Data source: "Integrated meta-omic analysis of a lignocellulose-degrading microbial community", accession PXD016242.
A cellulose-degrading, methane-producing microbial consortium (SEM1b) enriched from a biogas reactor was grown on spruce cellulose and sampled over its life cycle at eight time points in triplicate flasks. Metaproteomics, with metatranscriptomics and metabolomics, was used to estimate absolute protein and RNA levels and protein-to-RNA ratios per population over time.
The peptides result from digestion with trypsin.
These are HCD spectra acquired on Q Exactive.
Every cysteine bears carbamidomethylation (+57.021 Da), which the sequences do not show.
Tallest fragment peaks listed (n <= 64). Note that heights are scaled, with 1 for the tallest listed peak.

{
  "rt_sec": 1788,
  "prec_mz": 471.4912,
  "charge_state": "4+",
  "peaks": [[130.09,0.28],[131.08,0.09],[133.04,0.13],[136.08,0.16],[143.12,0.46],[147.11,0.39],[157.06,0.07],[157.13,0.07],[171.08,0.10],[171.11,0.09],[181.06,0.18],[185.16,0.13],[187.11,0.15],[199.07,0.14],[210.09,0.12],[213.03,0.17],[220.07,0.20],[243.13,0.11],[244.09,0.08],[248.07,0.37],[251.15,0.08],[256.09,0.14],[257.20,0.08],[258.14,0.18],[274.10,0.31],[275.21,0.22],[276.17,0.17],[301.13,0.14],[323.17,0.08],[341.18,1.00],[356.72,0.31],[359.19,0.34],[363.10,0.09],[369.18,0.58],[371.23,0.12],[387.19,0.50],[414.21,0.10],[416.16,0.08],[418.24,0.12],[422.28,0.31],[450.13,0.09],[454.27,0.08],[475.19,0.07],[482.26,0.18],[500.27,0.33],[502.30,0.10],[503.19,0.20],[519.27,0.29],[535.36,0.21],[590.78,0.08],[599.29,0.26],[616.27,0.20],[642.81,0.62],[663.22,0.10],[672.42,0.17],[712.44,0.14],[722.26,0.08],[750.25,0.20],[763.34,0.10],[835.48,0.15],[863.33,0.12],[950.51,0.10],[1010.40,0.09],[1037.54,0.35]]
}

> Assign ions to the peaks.
130.09 y1-17; 133.04 imm(C(cam)); 136.08 imm(Y); 143.12 internal-GI-28; 147.11 y1; 171.11 internal-GI; 187.11 internal-VS; 199.07 b2-18; 220.07 internal-SC-28; 248.07 internal-SC; 251.15 internal-HI; 256.09 b3-18; 257.20 y2-18; 258.14 internal-SGI; 274.10 b3; 275.21 y2; 276.17 internal-FK; 301.13 internal-YH; 359.19 a4; 363.10 internal-CSD; 369.18 b4-18; 371.23 internal-SGIL; 387.19 b4; 414.21 internal-YHI; 416.16 internal-DYH; 418.24 y6^2; 422.28 y3; 450.13 internal-SCSD; 482.26 b5-18; 500.27 b5; 503.19 internal-SDYH; 519.27 y8^2; 535.36 y4; 590.78 y9-17^2; 599.29 y9^2; 642.81 y10^2; 672.42 y5; 835.48 y6; 950.51 y7; 1037.54 y8

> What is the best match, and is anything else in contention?
- ESGILVSCSDYHIFKK: high, 99%

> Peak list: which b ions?
b3, b4 and b5.